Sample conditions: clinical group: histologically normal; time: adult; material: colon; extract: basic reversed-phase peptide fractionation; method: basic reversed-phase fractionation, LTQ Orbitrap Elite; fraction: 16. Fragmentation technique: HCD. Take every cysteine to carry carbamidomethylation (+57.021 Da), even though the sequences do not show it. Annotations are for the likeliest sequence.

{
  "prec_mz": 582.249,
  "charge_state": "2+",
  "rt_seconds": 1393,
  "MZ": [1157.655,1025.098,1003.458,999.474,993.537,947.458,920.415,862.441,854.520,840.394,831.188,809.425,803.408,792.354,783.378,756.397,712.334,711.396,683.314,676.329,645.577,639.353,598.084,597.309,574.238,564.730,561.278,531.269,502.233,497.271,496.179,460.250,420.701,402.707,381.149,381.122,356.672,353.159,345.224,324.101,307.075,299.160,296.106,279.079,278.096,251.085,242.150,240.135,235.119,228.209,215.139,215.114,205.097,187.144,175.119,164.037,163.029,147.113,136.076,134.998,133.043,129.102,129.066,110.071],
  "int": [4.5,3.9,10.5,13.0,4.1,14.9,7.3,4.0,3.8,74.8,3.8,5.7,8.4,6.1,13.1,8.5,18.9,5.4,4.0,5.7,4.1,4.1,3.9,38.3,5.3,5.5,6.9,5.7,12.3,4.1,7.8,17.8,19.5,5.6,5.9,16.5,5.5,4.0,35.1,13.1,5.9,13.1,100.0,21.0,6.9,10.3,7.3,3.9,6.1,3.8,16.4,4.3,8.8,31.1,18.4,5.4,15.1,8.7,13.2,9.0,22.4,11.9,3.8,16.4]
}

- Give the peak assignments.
  y1 (175.119), y3 (345.224), y4 (460.250), y5 (597.309), y5++ (299.160), y6 (712.334), y6++ (356.672), y7 (783.378), y8 (840.394), y8++ (420.701), y9 (1003.458), y9++ (502.233), b2 (324.101), b3 (381.122), y2-NH3 (215.114), a1 (133.043), a2 (296.106), int(GA) (129.066), int(GADH) (381.149), imm(H) (110.071), imm(Y) (136.076)

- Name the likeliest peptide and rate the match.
  CYGADHDLGR (prob. 99%)

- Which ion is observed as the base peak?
  At m/z 296.106: a2, corresponding to the first 2 residues (CY), charge 1+, minus CO.

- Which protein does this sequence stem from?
  All-trans-retinol 13,14-reductase (RETSAT, Q6NUM9), residues 534 to 543.

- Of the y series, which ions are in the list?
  y1, y3, y4, y5, y6, y7, y8 and y9.